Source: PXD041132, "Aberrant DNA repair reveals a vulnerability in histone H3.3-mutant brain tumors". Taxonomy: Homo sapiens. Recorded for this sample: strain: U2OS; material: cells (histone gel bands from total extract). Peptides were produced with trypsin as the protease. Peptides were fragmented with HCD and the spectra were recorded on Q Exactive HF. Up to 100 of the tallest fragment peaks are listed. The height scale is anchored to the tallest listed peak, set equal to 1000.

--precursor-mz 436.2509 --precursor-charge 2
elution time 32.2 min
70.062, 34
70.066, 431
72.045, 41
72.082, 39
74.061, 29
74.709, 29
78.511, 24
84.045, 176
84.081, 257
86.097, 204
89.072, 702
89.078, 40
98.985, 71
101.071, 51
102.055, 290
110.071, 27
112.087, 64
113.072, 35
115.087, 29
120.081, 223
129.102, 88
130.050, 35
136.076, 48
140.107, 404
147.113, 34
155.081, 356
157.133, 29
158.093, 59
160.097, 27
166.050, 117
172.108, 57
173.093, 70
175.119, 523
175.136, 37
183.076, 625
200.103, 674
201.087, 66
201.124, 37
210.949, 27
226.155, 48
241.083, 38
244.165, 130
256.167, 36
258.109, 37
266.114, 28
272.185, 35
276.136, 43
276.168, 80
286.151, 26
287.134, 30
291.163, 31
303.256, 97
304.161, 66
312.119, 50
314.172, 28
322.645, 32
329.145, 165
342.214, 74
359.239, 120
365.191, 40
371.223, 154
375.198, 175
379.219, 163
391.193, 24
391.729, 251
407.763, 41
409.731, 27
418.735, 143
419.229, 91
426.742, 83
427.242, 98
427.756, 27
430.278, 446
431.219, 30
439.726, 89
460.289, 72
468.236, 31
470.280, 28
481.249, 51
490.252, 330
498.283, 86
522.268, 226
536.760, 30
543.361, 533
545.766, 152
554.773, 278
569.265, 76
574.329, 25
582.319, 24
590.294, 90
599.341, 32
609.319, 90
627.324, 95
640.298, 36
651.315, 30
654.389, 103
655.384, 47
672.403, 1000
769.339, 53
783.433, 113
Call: AQELAK(prop)R (confidence 0.90)
Modifications: propionylation on K6; Formula: C37H66N12O12; Theoretical neutral mass: 870.4923 Da; Precursor mass error: -5.8 ppm; Bonds covered: 5 of 6; Residues whose order the peaks leave open: A1-Q2
Ion assignments:
672.403 → y5
200.103 → b2
183.076 → b2-17
543.361 → y4
175.119 → y1
430.278 → y3
102.055 → imm E
391.729 → y6-18(2+)
86.097 → imm L/I
84.045 → imm E-18
329.145 → b3
359.239 → y2
783.433 → y6-17
654.389 → y5-18
342.214 → y2-17
112.087 → imm R-17
158.093 → y1-17
172.108 → a2
101.071 → imm Q
312.119 → b3-17
258.109 → internal QE
256.167 → internal AK(prop)
272.185 → y4(2+)
314.172 → internal ELA